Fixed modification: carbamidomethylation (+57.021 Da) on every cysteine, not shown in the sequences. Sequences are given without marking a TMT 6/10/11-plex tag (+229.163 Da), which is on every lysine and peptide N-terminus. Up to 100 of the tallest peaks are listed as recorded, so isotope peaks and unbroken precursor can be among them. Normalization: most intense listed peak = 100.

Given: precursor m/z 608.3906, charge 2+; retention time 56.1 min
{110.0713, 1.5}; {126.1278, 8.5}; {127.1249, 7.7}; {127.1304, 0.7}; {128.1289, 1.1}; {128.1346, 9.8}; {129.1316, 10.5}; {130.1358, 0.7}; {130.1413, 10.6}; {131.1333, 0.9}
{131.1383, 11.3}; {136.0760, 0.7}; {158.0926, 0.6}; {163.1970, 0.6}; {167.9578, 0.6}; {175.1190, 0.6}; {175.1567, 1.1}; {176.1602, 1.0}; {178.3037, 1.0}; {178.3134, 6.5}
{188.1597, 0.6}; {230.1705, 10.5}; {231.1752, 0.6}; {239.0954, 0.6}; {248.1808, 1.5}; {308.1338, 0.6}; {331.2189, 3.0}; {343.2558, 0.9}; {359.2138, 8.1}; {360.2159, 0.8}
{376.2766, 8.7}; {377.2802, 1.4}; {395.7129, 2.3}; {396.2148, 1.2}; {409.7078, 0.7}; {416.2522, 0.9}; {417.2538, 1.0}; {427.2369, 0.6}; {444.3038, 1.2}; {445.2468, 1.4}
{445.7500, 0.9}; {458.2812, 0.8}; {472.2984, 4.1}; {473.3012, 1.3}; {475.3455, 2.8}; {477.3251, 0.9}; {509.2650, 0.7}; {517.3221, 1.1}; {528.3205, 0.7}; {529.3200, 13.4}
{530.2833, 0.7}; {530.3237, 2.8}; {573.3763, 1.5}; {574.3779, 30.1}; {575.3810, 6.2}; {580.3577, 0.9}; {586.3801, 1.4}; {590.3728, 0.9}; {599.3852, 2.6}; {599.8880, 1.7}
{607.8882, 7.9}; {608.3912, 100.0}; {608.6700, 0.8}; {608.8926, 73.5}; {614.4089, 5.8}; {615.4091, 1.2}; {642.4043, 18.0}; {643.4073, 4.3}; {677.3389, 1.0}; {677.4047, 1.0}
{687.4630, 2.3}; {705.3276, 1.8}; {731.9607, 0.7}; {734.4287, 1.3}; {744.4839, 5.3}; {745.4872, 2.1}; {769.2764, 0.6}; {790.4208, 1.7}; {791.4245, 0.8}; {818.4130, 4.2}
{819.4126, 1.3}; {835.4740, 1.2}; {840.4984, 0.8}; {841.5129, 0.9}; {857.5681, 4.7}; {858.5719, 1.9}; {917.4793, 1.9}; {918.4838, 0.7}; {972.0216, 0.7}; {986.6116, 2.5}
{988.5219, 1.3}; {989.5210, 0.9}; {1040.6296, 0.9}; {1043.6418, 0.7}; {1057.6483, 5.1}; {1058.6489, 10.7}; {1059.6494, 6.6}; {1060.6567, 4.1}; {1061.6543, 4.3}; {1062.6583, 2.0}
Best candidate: ELGIPTK
Estimated confidence: 0.99
Modifications: only the fixed ones
Calculated mass: 1214.7640 Da
Error: +2.2 ppm
Bonds covered: 6 of 6
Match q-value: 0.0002
Observed mass: 1214.767 Da
Order taken from the database: none
Assigned peaks:
126.1278  reporter ion
127.1249  reporter ion
127.1304  reporter ion
128.1289  reporter ion
128.1346  reporter ion
129.1316  reporter ion
130.1358  reporter ion
130.1413  reporter ion
131.1333  reporter ion
131.1383  reporter ion
230.1705  cleaved tag
231.1752  cleaved tag M+1
331.2189  a1
359.2138  b1
360.2159  b1 M+1
376.2766  y1
377.2802  y1 M+1
444.3038  a2
472.2984  b2
473.3012  b2 M+1
477.3251  y2
529.3200  b3
530.3237  b3 M+1
574.3779  y3
575.3810  y3 M+1
599.3852  parent-H2O²⁺
599.8880  parent-H2O²⁺ M+1
608.3912  parent²⁺
608.8926  parent²⁺ M+1
614.4089  a4
615.4091  a4 M+1
642.4043  b4
643.4073  b4 M+1
687.4630  y4
744.4839  y5
745.4872  y5 M+1
840.4984  b6
857.5681  y6
858.5719  y6 M+1

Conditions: The sample was obtained from Arabidopsis thaliana. Recorded for this sample: strain: Col-4; material: seedlings; genotype: wild type; medium: half-strength Murashige and Skoog, 1% sucrose, agar; fraction: 5. Peptides were generated by digestion with trypsin. Which instrument and fragmentation? Orbitrap Fusion Lumos and HCD.